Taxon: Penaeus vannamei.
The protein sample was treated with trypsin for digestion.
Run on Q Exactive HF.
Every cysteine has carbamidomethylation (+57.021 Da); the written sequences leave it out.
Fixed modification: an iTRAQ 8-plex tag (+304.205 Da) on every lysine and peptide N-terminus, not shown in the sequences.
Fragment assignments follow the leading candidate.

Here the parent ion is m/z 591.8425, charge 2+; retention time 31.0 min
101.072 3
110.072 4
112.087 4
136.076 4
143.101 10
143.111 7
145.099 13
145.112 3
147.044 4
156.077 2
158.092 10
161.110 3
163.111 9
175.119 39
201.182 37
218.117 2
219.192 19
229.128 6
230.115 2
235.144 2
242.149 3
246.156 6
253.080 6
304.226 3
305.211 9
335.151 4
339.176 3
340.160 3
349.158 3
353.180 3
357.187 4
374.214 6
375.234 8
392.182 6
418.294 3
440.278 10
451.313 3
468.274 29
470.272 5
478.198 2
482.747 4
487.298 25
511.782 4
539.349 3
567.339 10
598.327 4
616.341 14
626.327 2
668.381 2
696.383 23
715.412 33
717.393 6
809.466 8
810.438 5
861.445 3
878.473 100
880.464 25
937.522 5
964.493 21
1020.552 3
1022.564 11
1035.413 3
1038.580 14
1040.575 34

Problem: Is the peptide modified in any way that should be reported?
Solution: Nope.

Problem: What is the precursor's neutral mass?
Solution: Evaluating 2 × (m/z − 1.00728) gives 1181.670 Da.

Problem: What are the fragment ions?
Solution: y1 175.119, y6 715.412, b1 468.274, y4 487.298, b3 696.383, y5 616.341, a1 440.278, y1-17 158.092, b2 567.339, tag ion 305.211, b4 809.466, y3 374.214, y2 246.156, y2-17 229.128, y4-17 470.272, b5 937.522, y3-17 357.187, Imm-R-17 112.087, Imm-Y 136.076, y5-18 598.327, a2 539.349, Imm-Q 101.072, a3 668.381

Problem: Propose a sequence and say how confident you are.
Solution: YVELQAR, 0.99

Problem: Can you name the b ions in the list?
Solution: b1, b2, b3, b4 and b5.

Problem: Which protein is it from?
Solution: Eukaryotic translation initiation factor 3 subunit K (C7M84_020427, A0A3R7MH91), residues 33 to 39 (other genes whose proteins hold it: 2).

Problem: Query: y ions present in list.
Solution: y1, y2, y3, y4, y5 and y6.

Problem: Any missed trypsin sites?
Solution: There are none.